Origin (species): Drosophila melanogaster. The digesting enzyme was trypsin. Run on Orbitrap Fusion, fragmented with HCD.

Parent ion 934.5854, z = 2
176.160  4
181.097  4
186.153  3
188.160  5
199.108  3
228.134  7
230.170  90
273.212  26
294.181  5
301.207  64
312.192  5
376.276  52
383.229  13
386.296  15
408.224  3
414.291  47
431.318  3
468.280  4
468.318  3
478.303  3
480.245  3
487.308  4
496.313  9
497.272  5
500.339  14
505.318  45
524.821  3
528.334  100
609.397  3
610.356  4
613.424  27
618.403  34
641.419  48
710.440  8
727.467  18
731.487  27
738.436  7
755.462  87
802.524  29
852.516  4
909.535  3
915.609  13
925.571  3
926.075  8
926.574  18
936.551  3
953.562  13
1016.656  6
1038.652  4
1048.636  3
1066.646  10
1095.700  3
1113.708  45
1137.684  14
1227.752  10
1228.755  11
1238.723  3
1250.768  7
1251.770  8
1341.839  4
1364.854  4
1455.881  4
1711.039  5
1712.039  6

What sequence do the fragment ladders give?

For precursor m/z 934.5854 and charge 2+: neutral mass 1867.156 Da.

y series (read from the C-terminus; start 19.018, water plus a proton):
y1 376.276: +357.258 = K(+229.16)
y2 505.318: +129.042 = E
y3 618.403: +113.085 = L/I
y4 731.487: +113.084 = L/I
y5 802.524: +71.037 = A
y6 915.609: +113.085 = L/I
y7 1016.656: +101.047 = T
y8 1113.708: +97.052 = P
y9 1227.752: +114.044 = N
End of the y ladder to MH+: 640.41 = an unread stretch

Stepping through the b ions from the N-terminus, beginning from a proton (1.007):
b1 301.207: +300.200 = A with the terminal +229.16
b2 414.291: +113.084 = L/I
b3 528.334: +114.043 = N
b4 641.419: +113.085 = L/I
b5 755.462: +114.043 = N
b6 852.516: +97.054 = P
b7 953.562: +101.046 = T
b8 1066.646: +113.084 = L/I
b9 1137.684: +71.038 = A
b10 1250.768: +113.084 = L/I
Mass difference, last b ion to MH+ minus H2O: 599.38 = an unread stretch

Sequence matched: (+229.16)-ALNLNPTLALIEK(+229.16) (theoretical mass 1867.155 Da). Telling L from I takes more than these masses.

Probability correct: 0.99
Peak labels:
m/z 181.10: int. PT-18
m/z 199.11: int. PT
m/z 228.13: int. LN
m/z 230.17: whole tag
m/z 273.21: a1
m/z 294.18: int. PTL-18
m/z 301.21: b1
m/z 312.19: int. PTL
m/z 376.28: y1
m/z 383.23: int. PTLA
m/z 386.30: a2
m/z 414.29: b2
m/z 487.31: y2-18
m/z 496.31: int. PTLAL
m/z 500.34: a3
m/z 505.32: y2
m/z 528.33: b3
m/z 609.40: int. PTLALI
m/z 613.42: a4
m/z 618.40: y3
m/z 641.42: b4
m/z 727.47: a5
m/z 731.49: y4
m/z 738.44: b5-17
m/z 755.46: b5
m/z 802.52: y5
m/z 852.52: b6
m/z 915.61: y6
m/z 925.57: a7
m/z 926.08: p-17(2+)
m/z 926.57: p-17(2+) M+1
m/z 953.56: b7
m/z 1016.66: y7
m/z 1038.65: a8
m/z 1048.64: b8-18
m/z 1066.65: b8
m/z 1095.70: y8-18
m/z 1113.71: y8
m/z 1137.68: b9
m/z 1227.75: y9
m/z 1228.76: y9 M+1
m/z 1250.77: b10
m/z 1251.77: b10 M+1